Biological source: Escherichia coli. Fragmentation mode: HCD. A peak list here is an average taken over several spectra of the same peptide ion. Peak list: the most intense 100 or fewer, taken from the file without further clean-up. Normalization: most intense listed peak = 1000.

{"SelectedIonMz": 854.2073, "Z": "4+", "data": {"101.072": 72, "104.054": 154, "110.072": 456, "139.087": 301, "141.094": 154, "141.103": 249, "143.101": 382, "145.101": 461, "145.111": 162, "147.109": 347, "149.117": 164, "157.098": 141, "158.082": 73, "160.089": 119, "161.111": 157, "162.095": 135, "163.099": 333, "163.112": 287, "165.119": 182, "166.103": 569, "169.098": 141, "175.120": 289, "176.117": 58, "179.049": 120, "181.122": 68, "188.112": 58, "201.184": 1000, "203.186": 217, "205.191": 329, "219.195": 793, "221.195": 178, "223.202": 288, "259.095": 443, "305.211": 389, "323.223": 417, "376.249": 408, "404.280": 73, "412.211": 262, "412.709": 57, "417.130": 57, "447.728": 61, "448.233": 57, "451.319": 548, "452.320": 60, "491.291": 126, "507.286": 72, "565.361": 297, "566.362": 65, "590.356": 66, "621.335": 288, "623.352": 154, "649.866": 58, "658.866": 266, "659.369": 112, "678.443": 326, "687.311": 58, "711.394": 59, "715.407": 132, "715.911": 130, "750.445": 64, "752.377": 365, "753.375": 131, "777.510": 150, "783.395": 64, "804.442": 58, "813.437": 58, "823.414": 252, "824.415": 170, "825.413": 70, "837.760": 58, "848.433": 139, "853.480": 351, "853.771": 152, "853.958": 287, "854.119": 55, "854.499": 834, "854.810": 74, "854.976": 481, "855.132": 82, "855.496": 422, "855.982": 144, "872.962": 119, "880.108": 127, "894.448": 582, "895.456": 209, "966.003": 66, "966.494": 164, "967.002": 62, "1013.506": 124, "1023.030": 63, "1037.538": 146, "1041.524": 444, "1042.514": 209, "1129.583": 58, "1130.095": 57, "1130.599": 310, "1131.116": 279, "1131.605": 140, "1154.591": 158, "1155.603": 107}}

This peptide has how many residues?
It contains 23 residues.

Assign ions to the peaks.
894.45 b7; 451.32 y1; 110.07 Imm-H; 1041.52 b8; 376.25 b1; 305.21 intact tag; 752.38 b5; 678.44 y3; 1130.60 y14²⁺; 565.36 y2; 621.34 b4; 1131.12 y14²⁺ 13C; 823.41 b6; 1042.51 b8 13C; 895.46 b7 13C; 824.42 b6 13C; 1154.59 b9; 104.05 Imm-M; 777.51 y4; 1131.61 y14²⁺ 13C2; 753.38 b5 13C; 1013.51 y22³⁺; 1155.60 b9 13C; 507.29 b2; 101.07 Imm-Q; 825.41 b6 13C2; 566.36 y2 13C; 452.32 y1 13C; 813.44 y11-H2O²⁺

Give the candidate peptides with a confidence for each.
[+304.2054]-AMGGMAAFIPSK[+304.2054]DEEHNNQVLNK[+304.2054], probability 0.99

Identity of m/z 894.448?
The m/z 894.448 peak is b7, meaning the first 7 residues (AMGGMAA), charge 1+.

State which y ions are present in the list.
y1, y2, y3, y4, y14 and y22.